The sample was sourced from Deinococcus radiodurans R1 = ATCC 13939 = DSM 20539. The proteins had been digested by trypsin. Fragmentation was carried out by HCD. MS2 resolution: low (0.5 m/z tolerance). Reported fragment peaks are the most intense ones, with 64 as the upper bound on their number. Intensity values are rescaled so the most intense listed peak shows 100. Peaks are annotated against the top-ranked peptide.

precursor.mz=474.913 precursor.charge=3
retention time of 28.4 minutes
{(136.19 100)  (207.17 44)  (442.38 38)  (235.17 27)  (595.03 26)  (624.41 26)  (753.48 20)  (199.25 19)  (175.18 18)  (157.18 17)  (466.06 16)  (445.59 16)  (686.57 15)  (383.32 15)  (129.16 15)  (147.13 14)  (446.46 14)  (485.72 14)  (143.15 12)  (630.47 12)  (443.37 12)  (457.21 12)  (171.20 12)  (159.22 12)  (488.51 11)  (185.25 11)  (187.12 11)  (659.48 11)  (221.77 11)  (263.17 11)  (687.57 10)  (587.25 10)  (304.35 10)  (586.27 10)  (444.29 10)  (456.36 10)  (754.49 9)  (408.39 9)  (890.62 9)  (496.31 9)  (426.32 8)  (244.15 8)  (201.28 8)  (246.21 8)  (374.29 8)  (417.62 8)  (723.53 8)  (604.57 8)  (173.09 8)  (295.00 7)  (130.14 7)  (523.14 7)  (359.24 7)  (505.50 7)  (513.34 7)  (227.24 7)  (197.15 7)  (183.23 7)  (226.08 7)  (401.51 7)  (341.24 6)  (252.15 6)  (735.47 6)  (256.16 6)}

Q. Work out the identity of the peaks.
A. 175.18: y1 +R, 246.21: y2 +A, 383.32: y3 +H, 496.31: y4 +I, 624.41: y5 +Q, 753.48: y6 +E, 890.62: y7 +H, 595.03: y10²⁺ +LAN, 630.47: y11²⁺ +A, 235.17: b2 +YA, 157.18: y1-H2O, 735.47: y6-H2O, 207.17: a2, 136.19: Imm-Y, 754.49: y6 M+1

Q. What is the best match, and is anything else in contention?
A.
  YALANHEQIHAR | 0.99

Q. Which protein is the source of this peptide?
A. 3'-phosphate/5'-hydroxy nucleic acid ligase (DR_0430, Q9RX85), residues 309 to 320.

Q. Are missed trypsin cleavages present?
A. No, none.

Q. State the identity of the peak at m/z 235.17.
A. At m/z 235.17: b2, corresponding to the first 2 residues (YA), charge 1+.